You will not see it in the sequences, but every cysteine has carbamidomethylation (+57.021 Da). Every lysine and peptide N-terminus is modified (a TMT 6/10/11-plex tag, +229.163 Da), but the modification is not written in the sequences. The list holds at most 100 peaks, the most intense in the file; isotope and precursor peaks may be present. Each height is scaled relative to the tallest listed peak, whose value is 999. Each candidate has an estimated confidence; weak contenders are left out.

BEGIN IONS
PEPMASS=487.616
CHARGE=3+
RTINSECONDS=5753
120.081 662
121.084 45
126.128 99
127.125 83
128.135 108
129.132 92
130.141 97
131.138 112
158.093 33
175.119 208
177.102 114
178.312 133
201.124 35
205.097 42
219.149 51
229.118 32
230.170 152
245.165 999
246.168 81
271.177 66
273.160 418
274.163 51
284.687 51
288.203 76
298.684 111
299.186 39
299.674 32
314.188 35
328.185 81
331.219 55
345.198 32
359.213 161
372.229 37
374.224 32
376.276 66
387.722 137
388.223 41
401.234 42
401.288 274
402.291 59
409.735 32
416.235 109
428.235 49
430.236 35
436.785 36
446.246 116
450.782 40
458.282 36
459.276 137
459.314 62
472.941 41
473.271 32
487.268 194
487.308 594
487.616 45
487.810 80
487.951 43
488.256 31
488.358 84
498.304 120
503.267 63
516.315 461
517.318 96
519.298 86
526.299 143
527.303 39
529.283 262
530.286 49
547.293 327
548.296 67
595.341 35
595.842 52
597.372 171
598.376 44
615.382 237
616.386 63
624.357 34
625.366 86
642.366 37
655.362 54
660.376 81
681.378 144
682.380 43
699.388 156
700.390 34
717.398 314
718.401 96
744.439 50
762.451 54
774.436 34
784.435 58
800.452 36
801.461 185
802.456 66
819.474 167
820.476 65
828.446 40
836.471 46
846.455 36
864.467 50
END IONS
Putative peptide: ESTLGFVD(-18.01)LLR
Estimated probability: 40%
Alternative assignments: something unlisted - 60%
Explained peaks: [(120.081, "immonium F"), (121.084, "immonium F iso1"), (126.128, "reporter"), (127.125, "reporter"), (128.135, "reporter"), (129.132, "reporter"), (130.141, "reporter"), (131.138, "reporter"), (158.093, "y1-NH3"), (175.119, "y1"), (230.170, "intact tag"), (271.177, "y2-NH3"), (288.203, "y2"), (331.219, "a1"), (359.213, "b1"), (401.234, "y7^2"), (401.288, "y3"), (402.291, "y3 iso1"), (428.235, "b2-H2O"), (446.246, "b2"), (487.616, "precursor^3"), (487.951, "precursor^3 iso1"), (498.304, "y4"), (519.298, "a3"), (529.283, "b3-H2O"), (530.286, "b3-H2O iso1"), (547.293, "b3"), (548.296, "b3 iso1"), (597.372, "y5"), (598.376, "y5 iso1"), (642.366, "b4-H2O"), (660.376, "b4"), (699.388, "b5-H2O"), (700.390, "b5-H2O iso1"), (717.398, "b5"), (718.401, "b5 iso1"), (744.439, "y6"), (784.435, "y7-NH3"), (801.461, "y7"), (836.471, "a6"), (846.455, "b6-H2O"), (864.467, "b6")]

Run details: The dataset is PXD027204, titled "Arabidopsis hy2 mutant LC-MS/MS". Taxon: Arabidopsis thaliana. Sample conditions: strain: Col-4; material: seedlings; genotype: wild type; medium: half-strength Murashige and Skoog, 1% sucrose, agar; fraction: 5. The proteins had been digested by trypsin. Precursors were fragmented using HCD; instrument: Orbitrap Fusion Lumos.